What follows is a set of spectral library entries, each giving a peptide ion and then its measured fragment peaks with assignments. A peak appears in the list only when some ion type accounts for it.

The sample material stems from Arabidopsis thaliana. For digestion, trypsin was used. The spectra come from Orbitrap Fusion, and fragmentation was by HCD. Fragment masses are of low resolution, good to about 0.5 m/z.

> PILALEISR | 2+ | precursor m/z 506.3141
157.03	2	y1-H2O
175.08	7	y1
183.06	88	a2
211.07	38	b2
245.04	4	y2-NH3
262.15	2	y2
324.14	9	b3
358.13	3	y3-NH3
375.16	12	y3
395.17	4	b4
504.16	10	y4
617.30	18	y5
618.35	2	y5 iso1
688.32	47	y6
689.37	7	y6 iso1
783.41	2	y7-H2O
801.46	100	y7
914.64	20	y8
915.76	4	y8 iso1
Est. probability: 0.99

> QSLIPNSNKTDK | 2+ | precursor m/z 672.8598
129.04	15	y1-H2O
147.02	7	y1
188.00	11	a2
198.02	21	b2-H2O
216.01	38	b2
311.12	61	b3-H2O
329.12	64	b3
363.16	11	y3
414.20	9	a4
424.14	14	b4-H2O
442.09	8	b4
452.47	21	y8^2
491.22	11	y4
599.73	8	b11^2 or y11-H2O^2
692.19	14	y6
740.24	7	b7
806.26	11	y7
807.38	6	y7 iso1
886.36	15	y8-NH3
887.43	9	y8-NH3 iso1
903.47	100	y8
904.60	70	y8 iso1
1016.49	9	y9
Est. probability: 0.99